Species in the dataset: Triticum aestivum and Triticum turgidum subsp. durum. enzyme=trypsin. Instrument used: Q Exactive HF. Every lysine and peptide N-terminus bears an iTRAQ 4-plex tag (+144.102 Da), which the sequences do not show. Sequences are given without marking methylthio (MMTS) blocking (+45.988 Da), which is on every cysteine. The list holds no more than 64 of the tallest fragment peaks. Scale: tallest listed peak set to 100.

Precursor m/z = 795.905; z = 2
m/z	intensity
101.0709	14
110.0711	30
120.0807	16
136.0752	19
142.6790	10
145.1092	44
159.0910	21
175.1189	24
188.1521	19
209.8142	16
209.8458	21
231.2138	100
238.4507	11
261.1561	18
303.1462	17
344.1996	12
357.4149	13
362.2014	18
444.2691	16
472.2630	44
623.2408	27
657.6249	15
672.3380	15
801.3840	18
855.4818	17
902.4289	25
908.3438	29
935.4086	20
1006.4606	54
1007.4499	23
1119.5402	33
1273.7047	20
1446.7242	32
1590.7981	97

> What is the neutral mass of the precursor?
The neutral mass is 1589.795 Da, from (m/z − 1.00728) × 2.

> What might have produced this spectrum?
AQQLAAQLPAMCR
P(correct): 99%

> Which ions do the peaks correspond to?
175.1189 y1, 623.2408 y5, 935.4086 y8, 1006.4606 y9, 1119.5402 y10, 344.1996 b2, 472.2630 b3, 855.4818 b7, 188.1521 a1, 444.2691 a3, 1590.7981 parent, 101.0709 imm(Q), 145.1092 tag ion

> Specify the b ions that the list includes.
b2, b3 and b7.

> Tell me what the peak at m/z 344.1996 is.
m/z 344.1996 = b2; the first 2 residues (AQ), charge 1+.